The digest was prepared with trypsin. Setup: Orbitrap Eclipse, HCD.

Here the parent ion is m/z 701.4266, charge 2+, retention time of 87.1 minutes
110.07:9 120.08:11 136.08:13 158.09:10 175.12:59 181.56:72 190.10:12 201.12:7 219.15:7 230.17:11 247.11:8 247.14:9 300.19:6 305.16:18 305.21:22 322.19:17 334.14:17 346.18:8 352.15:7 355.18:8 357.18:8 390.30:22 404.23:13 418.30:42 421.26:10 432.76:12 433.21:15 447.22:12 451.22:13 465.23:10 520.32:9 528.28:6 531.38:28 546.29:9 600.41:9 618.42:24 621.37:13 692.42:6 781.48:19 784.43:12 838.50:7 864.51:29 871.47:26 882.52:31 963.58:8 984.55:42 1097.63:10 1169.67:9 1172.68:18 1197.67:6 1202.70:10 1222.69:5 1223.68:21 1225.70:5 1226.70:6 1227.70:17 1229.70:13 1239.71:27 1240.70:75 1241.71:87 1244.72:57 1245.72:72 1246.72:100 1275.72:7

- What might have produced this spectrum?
  1) [TMTpro]-IISYTVVFR: 0.99

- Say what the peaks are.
  y1 = 175.12, y8 = 984.55, b1 = 418.30, b5 = 882.52, b5-H2O = 864.51, b2 = 531.38, y7 = 871.47, b3 = 618.42, cleaved tag = 305.21, a1 = 390.30, b4 = 781.48, y2-NH3 = 305.16, internal SYT-H2O = 334.14, y2 = 322.19, y3-NH3 = 404.23, internal SYTV = 451.22, Imm-Y = 136.08, y5 = 621.37, y6 = 784.43, Imm-F = 120.08, internal ISYT = 465.23, y1-NH3 = 158.09, y3 = 421.26, b3-H2O = 600.41, y4 = 520.32, b6-H2O = 963.58, internal SYT = 352.15, internal TVV = 300.19, parent-H2O²⁺ = 692.42

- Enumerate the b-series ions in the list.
  b1, b2, b3, b4 and b5.

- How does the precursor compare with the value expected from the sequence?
  Since the calculated m/z is 701.4249, the error works out to +2.4 ppm.